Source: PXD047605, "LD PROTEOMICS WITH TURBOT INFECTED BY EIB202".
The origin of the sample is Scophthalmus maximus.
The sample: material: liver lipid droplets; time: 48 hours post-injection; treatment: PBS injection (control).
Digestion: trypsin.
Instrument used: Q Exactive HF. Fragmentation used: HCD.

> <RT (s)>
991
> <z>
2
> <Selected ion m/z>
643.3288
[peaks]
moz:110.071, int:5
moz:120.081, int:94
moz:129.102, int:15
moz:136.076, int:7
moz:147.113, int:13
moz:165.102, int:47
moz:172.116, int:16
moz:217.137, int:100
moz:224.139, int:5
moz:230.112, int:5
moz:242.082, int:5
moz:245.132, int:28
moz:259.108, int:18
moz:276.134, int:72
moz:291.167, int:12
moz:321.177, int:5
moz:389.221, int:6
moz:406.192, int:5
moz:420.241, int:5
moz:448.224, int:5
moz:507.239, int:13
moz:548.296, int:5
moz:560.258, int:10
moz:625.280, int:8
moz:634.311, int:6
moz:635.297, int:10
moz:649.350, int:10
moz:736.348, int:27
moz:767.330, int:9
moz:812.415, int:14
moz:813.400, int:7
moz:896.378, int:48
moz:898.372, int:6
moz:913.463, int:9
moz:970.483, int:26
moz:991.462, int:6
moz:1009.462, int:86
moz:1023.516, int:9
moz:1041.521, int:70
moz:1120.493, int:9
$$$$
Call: MIAGTYTQVSSK
Match probability: 99%
Chemical formula: C55H92N14O19S
Theoretical neutral mass: 1284.6384 Da
Mass error: +3.6 ppm
Explained intensity: 37%
Bonds covered: 8 of 11
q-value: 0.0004
Fragment ions: y1-H2O at 129.102; immonium Y at 136.076; y1 at 147.113; a2 at 217.137; internal-AGT at 230.112; b2 at 245.132; y3 at 321.177; y4 at 420.241; y6 at 649.350; y7 at 812.415; y8 at 913.463; y9 at 970.483; y10-H2O at 1023.516; y10 at 1041.521